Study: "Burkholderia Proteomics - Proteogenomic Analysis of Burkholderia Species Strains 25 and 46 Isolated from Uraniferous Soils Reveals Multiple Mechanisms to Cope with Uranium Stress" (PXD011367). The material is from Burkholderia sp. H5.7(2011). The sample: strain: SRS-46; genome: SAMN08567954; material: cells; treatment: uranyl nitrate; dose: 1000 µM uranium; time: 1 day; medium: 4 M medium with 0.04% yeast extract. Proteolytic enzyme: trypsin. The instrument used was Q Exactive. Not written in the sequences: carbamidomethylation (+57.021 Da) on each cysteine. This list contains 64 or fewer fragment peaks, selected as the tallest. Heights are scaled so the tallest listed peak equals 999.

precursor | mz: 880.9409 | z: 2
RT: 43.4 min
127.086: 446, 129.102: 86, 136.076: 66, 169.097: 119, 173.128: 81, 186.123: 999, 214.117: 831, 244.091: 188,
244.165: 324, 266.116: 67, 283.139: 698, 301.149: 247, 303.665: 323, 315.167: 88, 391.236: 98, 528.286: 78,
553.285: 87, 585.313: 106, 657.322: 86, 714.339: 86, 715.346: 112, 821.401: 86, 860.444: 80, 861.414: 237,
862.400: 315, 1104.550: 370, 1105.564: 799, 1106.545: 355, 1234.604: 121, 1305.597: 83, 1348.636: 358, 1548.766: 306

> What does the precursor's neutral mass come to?
1759.867 Da, from (m/z − 1.00728) × 2.

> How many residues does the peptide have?
Peptide length = 15 residues.

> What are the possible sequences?
NVSINEPFFQGHFPK
Confidence: 99%

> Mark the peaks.
244.165 = y2, 391.236 = y3, 585.313 = y5, 860.444 = y7, 1104.550 = y9, 214.117 = b2, 301.149 = b3, 528.286 = b5, 657.322 = b6, 129.102 = y1-H2O, 283.139 = b3-H2O, 186.123 = a2, 244.091 = int. NE, 315.167 = int. SIN, 714.339 = int. PFFQGH

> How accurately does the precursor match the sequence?
From the calculated m/z, 880.9414, an error of -0.5 ppm follows.